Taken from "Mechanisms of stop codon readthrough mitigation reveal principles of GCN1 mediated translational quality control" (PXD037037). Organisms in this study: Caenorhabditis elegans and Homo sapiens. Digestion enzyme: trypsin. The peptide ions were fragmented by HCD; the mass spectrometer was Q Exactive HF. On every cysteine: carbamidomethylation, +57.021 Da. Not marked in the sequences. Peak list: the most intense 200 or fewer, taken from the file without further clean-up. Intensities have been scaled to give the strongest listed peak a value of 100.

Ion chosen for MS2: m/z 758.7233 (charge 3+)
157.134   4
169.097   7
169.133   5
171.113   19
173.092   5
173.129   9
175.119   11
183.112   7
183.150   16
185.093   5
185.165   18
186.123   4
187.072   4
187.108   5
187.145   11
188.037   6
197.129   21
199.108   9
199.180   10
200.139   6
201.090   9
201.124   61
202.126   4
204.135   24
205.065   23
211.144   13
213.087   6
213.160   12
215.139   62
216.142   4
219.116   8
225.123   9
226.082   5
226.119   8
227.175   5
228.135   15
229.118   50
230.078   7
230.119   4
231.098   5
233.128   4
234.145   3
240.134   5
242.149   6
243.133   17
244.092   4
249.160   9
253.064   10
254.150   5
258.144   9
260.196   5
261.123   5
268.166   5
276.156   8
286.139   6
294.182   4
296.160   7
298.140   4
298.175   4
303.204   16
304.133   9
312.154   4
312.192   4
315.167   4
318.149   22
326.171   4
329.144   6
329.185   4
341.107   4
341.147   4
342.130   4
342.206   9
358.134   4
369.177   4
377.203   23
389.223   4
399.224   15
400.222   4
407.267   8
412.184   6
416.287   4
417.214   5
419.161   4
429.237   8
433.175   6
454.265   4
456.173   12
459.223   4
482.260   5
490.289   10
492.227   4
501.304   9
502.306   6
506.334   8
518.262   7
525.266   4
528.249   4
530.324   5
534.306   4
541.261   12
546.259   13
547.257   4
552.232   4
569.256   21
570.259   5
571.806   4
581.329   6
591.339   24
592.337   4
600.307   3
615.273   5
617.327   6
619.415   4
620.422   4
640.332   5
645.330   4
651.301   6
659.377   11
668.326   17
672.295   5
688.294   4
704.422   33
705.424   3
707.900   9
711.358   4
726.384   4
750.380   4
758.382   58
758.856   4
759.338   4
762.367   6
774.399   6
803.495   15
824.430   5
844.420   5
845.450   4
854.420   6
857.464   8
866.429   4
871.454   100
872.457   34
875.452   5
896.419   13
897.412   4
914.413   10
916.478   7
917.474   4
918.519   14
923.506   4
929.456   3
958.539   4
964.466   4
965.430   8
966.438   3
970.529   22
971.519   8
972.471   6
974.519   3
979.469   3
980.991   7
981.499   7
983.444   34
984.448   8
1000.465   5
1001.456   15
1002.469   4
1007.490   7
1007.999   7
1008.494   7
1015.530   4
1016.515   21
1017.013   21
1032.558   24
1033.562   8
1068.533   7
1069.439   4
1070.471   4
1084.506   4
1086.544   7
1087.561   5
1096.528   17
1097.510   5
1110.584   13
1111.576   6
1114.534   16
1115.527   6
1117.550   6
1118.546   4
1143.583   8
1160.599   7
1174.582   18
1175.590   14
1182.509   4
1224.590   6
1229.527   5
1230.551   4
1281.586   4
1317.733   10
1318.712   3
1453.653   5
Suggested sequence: ELAEERADSLQNDVLTLTEK (0.99)
Elemental formula: C95H160N26O38
Calculated monoisotopic mass: 2273.1387 Da
Backbone bonds with an ion: 14 of 19
Protein match: Dynactin subunit 1 (dnc-1, E2JKZ0)
Protein's organism: Caenorhabditis elegans
Explained peaks: y2+ +EK 276.156; y3+ +T 377.203; y4+ +L 490.289; y5+ +T 591.339; y6+ +L 704.422; y7+ +V 803.495; y8+ +D 918.519; y9+ +N 1032.558; y10+ +Q 1160.599; y16++ 916.478; y17++ +E 980.991; y18++ +A 1016.515; b2+ +EL 243.133; b8+ 914.413; b9+ +S 1001.456; b10+ +L 1114.534; y2-H2O+ 258.144; y9-NH3+ 1015.530; y10-NH3+ 1143.583; y10-H2O++ 571.806; y17-NH3++ 972.471; y18-H2O++ 1007.490; b2-H2O+ 225.123; b3-H2O+ 296.160; b8-H2O+ 896.419; b9-H2O+ 983.444; b9-H2O++ 492.227; b10-H2O+ 1096.528; b10-NH3+ 1097.510; b11-H2O+ 1224.590; b13-H2O+ 1453.653; a2+ 215.139; a10+ 1086.544; int. NDV 329.144; int. SLQ 329.185; int. QND 358.134; int. DVLT 429.237; a2+ M+1 216.142; y5+ M+1 592.337; y6+ M+1 705.424; y17++ M+1 981.499; b9-H2O+ M+1 984.448; b9+ M+1 1002.469; y18-H2O++ M+1 1007.999; y18-H2O++ M+2 1008.494; y18++ M+1 1017.013; y9+ M+1 1033.562